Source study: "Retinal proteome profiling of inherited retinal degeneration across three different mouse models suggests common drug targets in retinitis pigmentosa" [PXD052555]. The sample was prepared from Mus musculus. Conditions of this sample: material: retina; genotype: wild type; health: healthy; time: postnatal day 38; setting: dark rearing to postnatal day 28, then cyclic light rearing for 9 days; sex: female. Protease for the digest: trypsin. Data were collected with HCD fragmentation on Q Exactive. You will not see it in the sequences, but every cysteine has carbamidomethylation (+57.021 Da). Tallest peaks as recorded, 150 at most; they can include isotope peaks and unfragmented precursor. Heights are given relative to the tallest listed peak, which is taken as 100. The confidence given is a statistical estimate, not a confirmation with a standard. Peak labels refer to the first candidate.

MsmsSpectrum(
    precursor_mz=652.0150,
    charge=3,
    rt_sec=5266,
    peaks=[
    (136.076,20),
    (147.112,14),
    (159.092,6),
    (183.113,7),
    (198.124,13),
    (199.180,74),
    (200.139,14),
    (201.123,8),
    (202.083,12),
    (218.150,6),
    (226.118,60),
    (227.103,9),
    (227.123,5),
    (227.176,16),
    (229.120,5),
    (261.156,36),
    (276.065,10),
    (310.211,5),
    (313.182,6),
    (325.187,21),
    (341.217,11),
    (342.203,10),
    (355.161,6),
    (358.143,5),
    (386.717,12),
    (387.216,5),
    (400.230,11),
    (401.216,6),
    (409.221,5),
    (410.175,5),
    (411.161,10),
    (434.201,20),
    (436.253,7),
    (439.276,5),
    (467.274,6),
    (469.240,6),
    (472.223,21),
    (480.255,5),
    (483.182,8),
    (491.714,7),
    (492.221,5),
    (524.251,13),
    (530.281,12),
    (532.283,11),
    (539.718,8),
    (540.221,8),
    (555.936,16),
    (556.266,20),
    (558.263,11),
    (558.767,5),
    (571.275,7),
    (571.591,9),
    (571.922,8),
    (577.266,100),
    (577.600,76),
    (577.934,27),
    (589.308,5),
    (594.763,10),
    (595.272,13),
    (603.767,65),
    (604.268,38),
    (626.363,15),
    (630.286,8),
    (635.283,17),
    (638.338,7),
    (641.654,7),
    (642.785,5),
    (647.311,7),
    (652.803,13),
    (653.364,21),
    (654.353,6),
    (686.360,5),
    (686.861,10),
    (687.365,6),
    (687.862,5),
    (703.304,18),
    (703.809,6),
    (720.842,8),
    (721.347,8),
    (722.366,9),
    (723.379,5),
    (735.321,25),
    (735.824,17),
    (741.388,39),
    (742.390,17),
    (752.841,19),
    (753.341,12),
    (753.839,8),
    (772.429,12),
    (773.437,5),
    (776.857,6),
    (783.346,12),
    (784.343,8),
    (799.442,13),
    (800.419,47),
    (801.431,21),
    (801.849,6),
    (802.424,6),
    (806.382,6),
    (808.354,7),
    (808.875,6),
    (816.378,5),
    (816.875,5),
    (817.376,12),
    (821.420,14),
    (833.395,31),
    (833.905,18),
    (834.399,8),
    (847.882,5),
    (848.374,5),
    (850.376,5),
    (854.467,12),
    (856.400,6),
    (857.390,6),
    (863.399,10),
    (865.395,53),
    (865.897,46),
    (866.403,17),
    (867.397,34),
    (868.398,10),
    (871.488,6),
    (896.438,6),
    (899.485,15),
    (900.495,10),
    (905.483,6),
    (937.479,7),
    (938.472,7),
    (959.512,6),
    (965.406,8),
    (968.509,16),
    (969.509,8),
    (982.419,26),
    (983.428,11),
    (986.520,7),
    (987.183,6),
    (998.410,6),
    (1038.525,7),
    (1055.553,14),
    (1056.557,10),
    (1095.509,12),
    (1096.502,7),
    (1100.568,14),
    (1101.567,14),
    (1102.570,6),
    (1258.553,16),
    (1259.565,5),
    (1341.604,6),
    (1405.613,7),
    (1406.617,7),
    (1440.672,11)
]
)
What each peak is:
147.112	y1+ +K
218.150	y2+ +A
626.363	y6+
741.388	y7+ +D
854.467	y8+ +I
968.509	y9+ +N
1055.553	y10+ +S
467.274	b5+
800.419	b7+ +WF
899.485	b8+ +V
986.520	b9+ +S
1100.568	b10+ +N
200.139	y2-H2O+
201.123	y2-NH3+
723.379	y7-H2O+
1038.525	y10-NH3+
439.276	a5+
772.429	a7+
871.488	a8+
159.092	immonium W
742.390	y7+ 13C
773.437	a7+ 13C
900.495	b8+ 13C
969.509	y9+ 13C
1056.557	y10+ 13C
1101.567	b10+ 13C
1102.570	b10+ 13C2
Leading candidate: GGPRVWFVSNIDGTHIAK
Conf.: 99%
Mods: none
Calculated monoisotopic mass: 1953.0221 Da
Mass error: +0.6 ppm
Intensity explained: 16%
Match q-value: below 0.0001
Precursor neutral mass: 1953.023 Da
Order taken from the database: G1-V5, W6-F7, G13-I16
Probably co-isolated: LLPQVM[Oxidation]YLDGYDRDNK, 3+, precursor 652.66. Ions: b2+ 227.176, y2+ 261.156, y4+ 532.283, y5+ 647.311, y7+ 867.397, y8+ 982.419, y9+ 1095.509